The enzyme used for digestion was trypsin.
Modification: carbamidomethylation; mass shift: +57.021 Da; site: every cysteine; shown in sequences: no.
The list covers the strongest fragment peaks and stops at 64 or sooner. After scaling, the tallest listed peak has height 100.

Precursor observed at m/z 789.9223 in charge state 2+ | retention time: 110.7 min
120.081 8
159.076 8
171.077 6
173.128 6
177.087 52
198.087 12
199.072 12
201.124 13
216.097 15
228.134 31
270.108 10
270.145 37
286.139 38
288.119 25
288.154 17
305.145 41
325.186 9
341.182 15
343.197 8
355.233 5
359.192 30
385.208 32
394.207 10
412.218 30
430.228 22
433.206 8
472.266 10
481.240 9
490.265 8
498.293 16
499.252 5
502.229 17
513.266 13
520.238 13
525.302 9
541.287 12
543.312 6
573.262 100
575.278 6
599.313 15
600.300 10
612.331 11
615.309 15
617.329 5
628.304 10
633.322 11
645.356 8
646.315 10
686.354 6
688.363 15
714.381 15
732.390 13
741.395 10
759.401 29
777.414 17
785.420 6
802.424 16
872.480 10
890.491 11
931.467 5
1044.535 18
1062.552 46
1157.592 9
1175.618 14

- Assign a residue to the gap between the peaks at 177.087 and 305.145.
  A residue mass of 128.059, that of glutamine (Q), matches the observed gap of 128.058.

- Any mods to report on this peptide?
  Negative.

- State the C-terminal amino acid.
  A = alanine.

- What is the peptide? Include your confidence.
  ISSLAASFIGDLVQSA
Posterior probability: 0.95
Lower-ranked matches: n/a

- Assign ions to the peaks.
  {"177.087": "y2", "1062.552": "b11", "305.145": "y3", "286.139": "int IGD", "270.145": "b3-18", "385.208": "int GDLV", "359.192": "int SSLA", "759.401": "b8-18", "288.119": "y3-17", "1044.535": "b11-18", "288.154": "b3", "777.414": "b8", "802.424": "y8", "1175.618": "b12", "201.124": "b2", "890.491": "b9", "612.331": "b7-18", "872.480": "b9-18", "525.302": "b6-18", "433.206": "int FIGD", "120.081": "F immonium", "343.197": "int SLAA", "159.076": "y2-18", "173.128": "a2", "543.312": "b6"}

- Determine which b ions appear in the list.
  b2, b3, b6, b8, b9, b11 and b12.

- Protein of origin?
  Phosphoacetylglucosamine mutase (SMACR_05188, A0A8S8ZSI7), residues 312 to 327.